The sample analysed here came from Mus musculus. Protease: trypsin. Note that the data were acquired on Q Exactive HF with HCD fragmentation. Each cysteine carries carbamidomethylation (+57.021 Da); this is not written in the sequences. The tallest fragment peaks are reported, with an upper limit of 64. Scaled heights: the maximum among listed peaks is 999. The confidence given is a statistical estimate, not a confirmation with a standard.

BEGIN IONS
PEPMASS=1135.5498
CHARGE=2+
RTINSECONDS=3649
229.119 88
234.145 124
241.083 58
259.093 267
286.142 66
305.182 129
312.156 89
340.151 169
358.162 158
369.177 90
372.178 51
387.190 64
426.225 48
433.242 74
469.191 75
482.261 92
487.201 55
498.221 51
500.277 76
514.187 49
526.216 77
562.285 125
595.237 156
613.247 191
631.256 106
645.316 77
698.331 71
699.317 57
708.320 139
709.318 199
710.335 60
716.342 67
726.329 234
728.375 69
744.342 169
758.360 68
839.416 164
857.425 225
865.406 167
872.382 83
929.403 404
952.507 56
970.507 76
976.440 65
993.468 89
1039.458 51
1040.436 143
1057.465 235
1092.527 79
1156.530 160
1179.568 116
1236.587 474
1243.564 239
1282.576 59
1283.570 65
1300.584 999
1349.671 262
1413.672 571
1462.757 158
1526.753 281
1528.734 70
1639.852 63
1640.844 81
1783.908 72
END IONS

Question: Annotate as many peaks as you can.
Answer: 234.145 is y2, 305.182 is y3, 433.242 is y4, 562.285 is y5, 709.318 is y6, 872.382 is y7, 929.403 is y8, 1057.465 is y9, 1156.530 is y10, 1243.564 is y11, 1300.584 is y12, 1413.672 is y13, 1526.753 is y14, 259.093 is b2, 358.162 is b3, 487.201 is b4, 631.256 is b6, 744.342 is b7, 857.425 is b8, 970.507 is b9, 645.316 is y6-CH4SO, 865.406 is y8-CH4SO, 993.468 is y9-CH4SO, 1039.458 is y9-H2O, 1040.436 is y9-NH3, 1092.527 is y10-CH4SO, 1179.568 is y11-CH4SO, 1236.587 is y12-CH4SO, 1282.576 is y12-H2O, 1349.671 is y13-CH4SO, 698.331 is y13-H2O++, 1462.757 is y14-CH4SO, 241.083 is b2-H2O, 340.151 is b3-H2O, 469.191 is b4-H2O, 526.216 is b5-H2O, 613.247 is b6-H2O, 726.329 is b7-H2O, 839.416 is b8-H2O, 952.507 is b9-H2O, 716.342 is a7, 229.119 is int EV, 286.142 is int VEG, 387.190 is int EGSL, 1283.570 is y12-H2O isotope

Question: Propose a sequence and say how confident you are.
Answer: EEVEGSLLLGSVQGYM(ox)EQASK
Est. probability: 99%

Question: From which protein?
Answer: Apolipoprotein C-III (Apoc3, P33622), residues 21 to 41.

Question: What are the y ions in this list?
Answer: y2, y3, y4, y5, y6, y7, y8, y9, y10, y11, y12, y13 and y14.

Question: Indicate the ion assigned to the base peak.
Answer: It is y12 at m/z 1300.584: the last 12 residues (GSVQGYMEQASK), charge 1+.

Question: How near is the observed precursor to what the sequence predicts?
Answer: Calculated m/z 1135.5465 implies an error of +2.9 ppm.